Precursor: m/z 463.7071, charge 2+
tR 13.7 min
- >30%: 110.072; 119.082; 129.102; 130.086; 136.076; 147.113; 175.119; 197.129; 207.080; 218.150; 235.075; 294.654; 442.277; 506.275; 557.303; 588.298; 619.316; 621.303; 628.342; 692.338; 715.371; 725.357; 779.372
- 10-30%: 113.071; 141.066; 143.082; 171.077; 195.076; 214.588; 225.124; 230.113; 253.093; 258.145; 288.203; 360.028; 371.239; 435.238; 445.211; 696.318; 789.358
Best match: M[Oxidation]SADAM[Oxidation]LR (prob. 99%)
Chemical formula: C35H63N11O14S2
Calculated mass: 925.3997 Da
Measured neutral mass: 925.400 Da
Stretches of unproven order: none
Interpreted peaks: 171.077 is b2-CH4SO | 175.119 is y1 | 207.080 is a2 | 235.075 is b2 | 288.203 is y2 | 371.239 is y3-CH4SO | 435.238 is y3 | 442.277 is y4-CH4SO | 506.275 is y4 | 557.303 is y5-CH4SO | 621.303 is y5 | 628.342 is y6-CH4SO | 692.338 is y6 | 715.371 is y7-CH4SO | 779.372 is y7

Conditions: The sample is from Xenopus laevis. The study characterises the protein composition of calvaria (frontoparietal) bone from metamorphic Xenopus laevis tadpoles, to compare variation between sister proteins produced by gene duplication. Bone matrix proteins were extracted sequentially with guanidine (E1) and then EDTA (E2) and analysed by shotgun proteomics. Sample details: material: calvaria bone (frontoparietal); time: stage NF60 (metamorphic tadpole). Proteins were subjected to digestion with trypsin. Spectra were acquired by HCD fragmentation; the instrument was Q Exactive HF-X.